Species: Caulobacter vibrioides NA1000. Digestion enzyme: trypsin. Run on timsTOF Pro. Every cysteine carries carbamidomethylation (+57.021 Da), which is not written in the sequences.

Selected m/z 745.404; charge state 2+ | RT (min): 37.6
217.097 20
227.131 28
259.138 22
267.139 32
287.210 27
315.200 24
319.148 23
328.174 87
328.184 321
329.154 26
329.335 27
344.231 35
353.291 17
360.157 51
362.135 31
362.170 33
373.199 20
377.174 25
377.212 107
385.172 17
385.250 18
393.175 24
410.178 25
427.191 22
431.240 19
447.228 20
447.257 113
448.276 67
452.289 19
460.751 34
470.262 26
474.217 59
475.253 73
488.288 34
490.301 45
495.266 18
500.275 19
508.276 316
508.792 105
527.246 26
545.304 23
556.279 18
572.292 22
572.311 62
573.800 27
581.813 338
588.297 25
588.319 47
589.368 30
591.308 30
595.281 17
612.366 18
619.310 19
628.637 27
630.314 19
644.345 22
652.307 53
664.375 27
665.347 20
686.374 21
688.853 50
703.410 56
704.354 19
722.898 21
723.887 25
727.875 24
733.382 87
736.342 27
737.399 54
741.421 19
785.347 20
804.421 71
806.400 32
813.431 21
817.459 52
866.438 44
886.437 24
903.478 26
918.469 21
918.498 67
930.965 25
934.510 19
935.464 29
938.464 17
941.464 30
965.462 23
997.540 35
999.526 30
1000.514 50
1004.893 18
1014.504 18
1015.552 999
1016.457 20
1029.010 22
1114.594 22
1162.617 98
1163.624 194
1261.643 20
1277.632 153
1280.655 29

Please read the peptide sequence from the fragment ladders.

At charge 2+, a precursor m/z of 745.404 gives a neutral mass of 1488.793 Da.

The y-ion series, read from the C-terminus, with a start of 19.018 (water plus a proton):
y(n) 377.212: +358.194 = a gap, not read here
y(n) 490.301: +113.089 = L/I
y(n) 589.368: +99.067 = V
y(n) 703.410: +114.042 = N
y(n) 817.459: +114.049 = N
y(n) 918.498: +101.039 = T
y(n) 1015.552: +97.054 = P
y(n) 1162.617: +147.065 = F
y(n) 1277.632: +115.015 = D
Going from the last y ion to the whole peptide (MH+): 212.17 = perhaps L/I + V (order unknown)

b series, read from the N-terminus, starting from a proton (1.007):
b(n) 328.184: +327.177 = a gap, not read here
b(n) 475.253: +147.069 = F
b(n) 572.311: +97.058 = P
b(n) 1000.514: +428.203 = a gap, not read here

That gives <gap 212.17>DFPTNNVL<gap 358.194>; these steps do not settle the rest. Each L may be isoleucine.

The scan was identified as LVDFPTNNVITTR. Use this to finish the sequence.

LV weighs 212.152, for the gap of 212.17.
TTR weighs 358.196, for the gap of 358.194.
Calculated mass 1488.794 Da; observed 1488.793 Da.

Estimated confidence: 0.99
Assigned peaks: 1015.552 y9 | 581.813 y10^2+ | 328.184 b3 | 508.276 y9^2+ | 1277.632 y11 | 447.257 a4 | 377.212 y3 | 1162.617 y10 | 475.253 b4 | 918.498 y8 | 572.311 b5 | 703.410 y6 | 817.459 y7 | 360.157 int(DFP) | 688.853 y12^2+ | 1000.514 b9 | 490.301 y4 | 997.540 y9-H2O | 362.170 int(VDF) | 589.368 y5 | 427.191 int(PTNN) | 259.138 y2-NH3 | 686.374 y6-NH3 | 630.314 y11-H2O^2+